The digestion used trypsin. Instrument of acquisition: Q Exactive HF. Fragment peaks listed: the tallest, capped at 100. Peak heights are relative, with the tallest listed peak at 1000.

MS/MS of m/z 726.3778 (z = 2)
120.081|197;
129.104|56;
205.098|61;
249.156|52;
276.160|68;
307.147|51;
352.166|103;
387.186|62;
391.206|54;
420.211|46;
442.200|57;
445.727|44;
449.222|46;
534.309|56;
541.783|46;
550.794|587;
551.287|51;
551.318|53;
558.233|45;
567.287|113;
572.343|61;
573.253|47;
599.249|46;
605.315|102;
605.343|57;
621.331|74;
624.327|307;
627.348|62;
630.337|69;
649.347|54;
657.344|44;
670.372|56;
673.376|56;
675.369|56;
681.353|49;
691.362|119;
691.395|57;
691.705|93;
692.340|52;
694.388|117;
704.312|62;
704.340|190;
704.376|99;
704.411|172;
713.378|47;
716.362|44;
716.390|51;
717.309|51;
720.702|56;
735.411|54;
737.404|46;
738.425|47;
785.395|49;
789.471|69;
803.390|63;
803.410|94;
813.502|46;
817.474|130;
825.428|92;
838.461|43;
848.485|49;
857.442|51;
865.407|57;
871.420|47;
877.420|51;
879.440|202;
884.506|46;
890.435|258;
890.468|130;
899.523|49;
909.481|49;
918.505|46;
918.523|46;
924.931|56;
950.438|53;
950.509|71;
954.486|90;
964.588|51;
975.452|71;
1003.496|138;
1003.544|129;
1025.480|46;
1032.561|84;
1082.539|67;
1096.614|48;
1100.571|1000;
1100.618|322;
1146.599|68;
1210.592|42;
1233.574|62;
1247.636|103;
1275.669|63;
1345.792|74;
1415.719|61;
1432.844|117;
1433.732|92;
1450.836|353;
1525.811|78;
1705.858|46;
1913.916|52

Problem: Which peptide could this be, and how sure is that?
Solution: GFFPLSVHYQEK
Est. probability: 99%

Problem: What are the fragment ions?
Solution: 120.081 = imm(F), 129.104 = y1-H2O, 205.098 = b2, 276.160 = y2, 352.166 = b3, 387.186 = y3-NH3, 445.727 = y7++, 449.222 = b4, 534.309 = internal PLSVH, 541.783 = y9-H2O++, 550.794 = y9++, 558.233 = internal HYQE, 567.287 = y4, 624.327 = y10++, 649.347 = b6, 704.340 = y5, 785.395 = y6-H2O, 803.410 = y6, 890.435 = y7, 1003.544 = y8, 1100.571 = y9, 1247.636 = y10

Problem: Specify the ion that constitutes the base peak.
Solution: You are looking at y9 at m/z 1100.571, which corresponds to the last 9 residues (PLSVHYQEK), charge 1+.

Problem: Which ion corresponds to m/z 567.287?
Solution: m/z: 567.287 | Ion: y4 | Description: the last 4 residues (YQEK), charge 1+